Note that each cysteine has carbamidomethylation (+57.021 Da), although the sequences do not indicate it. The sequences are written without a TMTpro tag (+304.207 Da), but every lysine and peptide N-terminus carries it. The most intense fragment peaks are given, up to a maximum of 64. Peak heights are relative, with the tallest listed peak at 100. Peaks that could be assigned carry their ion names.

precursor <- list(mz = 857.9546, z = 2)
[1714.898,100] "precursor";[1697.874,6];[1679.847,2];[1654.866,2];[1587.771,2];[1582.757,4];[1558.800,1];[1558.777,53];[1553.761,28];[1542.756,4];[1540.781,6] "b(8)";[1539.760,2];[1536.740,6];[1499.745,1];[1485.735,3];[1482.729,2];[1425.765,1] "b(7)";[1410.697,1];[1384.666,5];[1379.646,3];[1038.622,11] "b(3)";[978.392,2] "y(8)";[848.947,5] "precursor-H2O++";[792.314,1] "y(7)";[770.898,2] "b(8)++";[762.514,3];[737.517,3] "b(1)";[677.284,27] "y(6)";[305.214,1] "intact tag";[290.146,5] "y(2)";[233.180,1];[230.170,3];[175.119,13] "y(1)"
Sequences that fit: {"KWDGNSEDR": "firm, 99%"}
Mods: only the fixed ones
Precursor error: +0.9 ppm
Explained intensity: 57%
Bonds covered: 5 of 8
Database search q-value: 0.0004
Species: Python bivittatus
Observed mass: 1713.895 Da
Order not fixed by the main ion series: G4-E7

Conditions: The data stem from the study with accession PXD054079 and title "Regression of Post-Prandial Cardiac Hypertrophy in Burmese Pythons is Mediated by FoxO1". Sampled organism(s): Python bivittatus. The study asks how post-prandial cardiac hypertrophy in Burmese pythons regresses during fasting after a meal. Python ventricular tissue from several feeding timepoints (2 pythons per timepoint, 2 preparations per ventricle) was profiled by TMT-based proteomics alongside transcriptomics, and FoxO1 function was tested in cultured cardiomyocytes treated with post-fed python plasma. Sample details: material: heart ventricle tissue; mixed: pooled feeding timepoints (TMT multiplex). The proteins had been digested by trypsin. The mass spectrometer was Q Exactive HF-X. Fragments with a clear isotope pattern were recalculated as singly charged ions.